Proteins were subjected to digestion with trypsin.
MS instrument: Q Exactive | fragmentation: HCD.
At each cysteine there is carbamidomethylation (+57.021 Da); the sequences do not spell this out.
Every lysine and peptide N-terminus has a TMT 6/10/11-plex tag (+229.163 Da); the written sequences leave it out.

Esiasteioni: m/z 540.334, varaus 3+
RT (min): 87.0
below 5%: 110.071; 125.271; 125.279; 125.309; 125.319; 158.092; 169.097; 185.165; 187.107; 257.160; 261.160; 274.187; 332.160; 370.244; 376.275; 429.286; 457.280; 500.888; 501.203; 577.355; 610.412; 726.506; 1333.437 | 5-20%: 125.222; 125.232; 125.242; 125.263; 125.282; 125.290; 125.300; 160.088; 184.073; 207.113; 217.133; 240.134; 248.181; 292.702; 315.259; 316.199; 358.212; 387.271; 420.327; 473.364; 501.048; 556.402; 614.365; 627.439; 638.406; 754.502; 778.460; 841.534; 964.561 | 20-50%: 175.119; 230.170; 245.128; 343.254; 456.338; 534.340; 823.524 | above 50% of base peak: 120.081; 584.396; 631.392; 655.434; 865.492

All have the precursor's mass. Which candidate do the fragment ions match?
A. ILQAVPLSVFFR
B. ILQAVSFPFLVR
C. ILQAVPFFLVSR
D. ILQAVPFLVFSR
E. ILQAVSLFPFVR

ILQAVSFPFLVR (B).

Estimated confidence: 99%
Annotated peaks: 175.119 -> y1 +R; 274.187 -> y2 +V; 387.271 -> y3 +L; 534.340 -> y4 +F; 631.392 -> y5 +P; 316.199 -> y5++; 778.460 -> y6 +F; 865.492 -> y7 +S; 964.561 -> y8 +V; 343.254 -> b1 +I; 456.338 -> b2 +L; 584.396 -> b3 +Q; 655.434 -> b4 +A; 754.502 -> b5 +V; 841.534 -> b6 +S; 158.092 -> y1-NH3; 257.160 -> y2-NH3; 370.244 -> y3-NH3; 614.365 -> y5-NH3; 638.406 -> b4-NH3; 823.524 -> b6-H2O; 315.259 -> a1; 556.402 -> a3; 627.439 -> a4; 726.506 -> a5; 169.097 -> VS-H2O internal; 187.107 -> VS internal; 217.133 -> FP-CO internal; 245.128 -> FP internal; 261.160 -> FL internal; 332.160 -> SFP internal; 358.212 -> PFL internal; 457.280 -> PFLV internal; 120.081 -> immonium F; 230.170 -> intact tag